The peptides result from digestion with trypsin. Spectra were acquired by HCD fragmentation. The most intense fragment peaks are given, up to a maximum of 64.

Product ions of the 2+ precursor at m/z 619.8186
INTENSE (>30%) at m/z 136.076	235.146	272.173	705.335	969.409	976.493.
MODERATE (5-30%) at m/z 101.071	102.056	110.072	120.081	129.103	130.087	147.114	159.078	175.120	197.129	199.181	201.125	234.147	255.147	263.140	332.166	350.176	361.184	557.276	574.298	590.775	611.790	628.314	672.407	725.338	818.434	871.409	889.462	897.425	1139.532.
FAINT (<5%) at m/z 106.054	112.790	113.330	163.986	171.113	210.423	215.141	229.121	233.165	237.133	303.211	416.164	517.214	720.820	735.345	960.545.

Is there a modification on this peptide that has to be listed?
No, none to report.

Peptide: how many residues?
Length: 11 residues.

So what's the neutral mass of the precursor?
M = (m/z − 1.00728) × 2 = 1237.623 Da.

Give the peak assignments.
y1 175.12, y3 361.18, y5 574.30, y6 705.34, y7 818.43, y8 889.46, y9 976.49, b2 263.14, b3 350.18, y5-NH3 557.28, b3-H2O 332.17, a2 235.15, int SA 159.08, immonium E 102.06, immonium Y 136.08

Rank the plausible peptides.
VYSAIMNVGER
Reliability: near certain, 99%

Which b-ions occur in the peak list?
b2 and b3.

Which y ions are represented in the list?
y1, y3, y5, y6, y7, y8 and y9.